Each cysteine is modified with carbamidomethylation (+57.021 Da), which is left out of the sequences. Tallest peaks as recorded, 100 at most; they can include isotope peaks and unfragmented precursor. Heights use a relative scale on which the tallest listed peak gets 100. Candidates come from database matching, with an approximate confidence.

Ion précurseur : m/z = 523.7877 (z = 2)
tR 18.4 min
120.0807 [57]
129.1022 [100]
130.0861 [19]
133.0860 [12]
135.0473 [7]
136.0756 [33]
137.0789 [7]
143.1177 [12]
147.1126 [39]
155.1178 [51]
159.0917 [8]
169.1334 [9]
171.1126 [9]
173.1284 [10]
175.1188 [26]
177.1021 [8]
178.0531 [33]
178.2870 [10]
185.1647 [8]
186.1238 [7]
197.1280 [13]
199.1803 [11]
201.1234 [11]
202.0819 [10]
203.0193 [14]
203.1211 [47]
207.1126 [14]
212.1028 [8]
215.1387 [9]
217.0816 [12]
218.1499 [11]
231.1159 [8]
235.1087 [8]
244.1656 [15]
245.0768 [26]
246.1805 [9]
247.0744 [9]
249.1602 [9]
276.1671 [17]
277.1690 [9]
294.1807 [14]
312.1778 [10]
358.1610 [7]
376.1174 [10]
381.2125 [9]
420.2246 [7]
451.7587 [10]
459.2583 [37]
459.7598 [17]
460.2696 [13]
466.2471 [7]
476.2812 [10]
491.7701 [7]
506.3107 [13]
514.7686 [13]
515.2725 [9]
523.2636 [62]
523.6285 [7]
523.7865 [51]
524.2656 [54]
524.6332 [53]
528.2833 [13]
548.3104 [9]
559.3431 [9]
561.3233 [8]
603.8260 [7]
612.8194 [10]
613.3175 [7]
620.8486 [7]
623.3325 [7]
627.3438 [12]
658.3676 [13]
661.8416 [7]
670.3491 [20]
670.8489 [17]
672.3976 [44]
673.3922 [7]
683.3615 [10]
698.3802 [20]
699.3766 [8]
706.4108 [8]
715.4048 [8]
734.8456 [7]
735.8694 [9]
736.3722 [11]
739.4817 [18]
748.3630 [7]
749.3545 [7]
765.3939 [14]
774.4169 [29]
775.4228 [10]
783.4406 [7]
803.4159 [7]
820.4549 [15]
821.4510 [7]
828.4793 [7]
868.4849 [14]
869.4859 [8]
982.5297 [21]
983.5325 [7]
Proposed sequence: SGKFVFSFK
Confidence: almost certain, 99%
Modified residues: none; Calculated mass: 1045.5597 Da; Mass error: +1.1 ppm; Share of listed intensity explained: 24%; Bond coverage: 7 of 8; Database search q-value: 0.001; Source protein: NEDD8-conjugating enzyme Ubc12 (Ube2m, P61082); Residues: 73-81; Precursor neutral mass: 1045.561 Da; Stretches of unproven order: S1-G2
Matched peaks: [(147.1126, "y1"), (294.1807, "y2"), (381.2125, "y3"), (528.2833, "y4"), (627.3438, "y5"), (774.4169, "y6"), (451.7587, "y7^2+"), (420.2246, "b4"), (129.1022, "y1-H2O"), (130.0861, "y1-NH3"), (736.3722, "b7-NH3"), (523.7865, "precursor^2+"), (120.0807, "F immonium"), (775.4228, "y6 iso1")]

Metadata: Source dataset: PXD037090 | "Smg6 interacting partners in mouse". Derived from Mus musculus. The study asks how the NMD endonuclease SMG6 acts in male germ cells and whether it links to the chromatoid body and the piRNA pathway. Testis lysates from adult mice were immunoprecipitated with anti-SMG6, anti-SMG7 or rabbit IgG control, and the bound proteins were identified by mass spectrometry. Sample conditions: material: chromatoid body from testis; genotype: Smg6 germ-cell conditional knockout (Ngn3-Cre); extract: DDX4 immunoprecipitation (chromatoid body isolation). Digestion: trypsin. Fragmentation by HCD; spectra measured on LTQ Orbitrap Elite.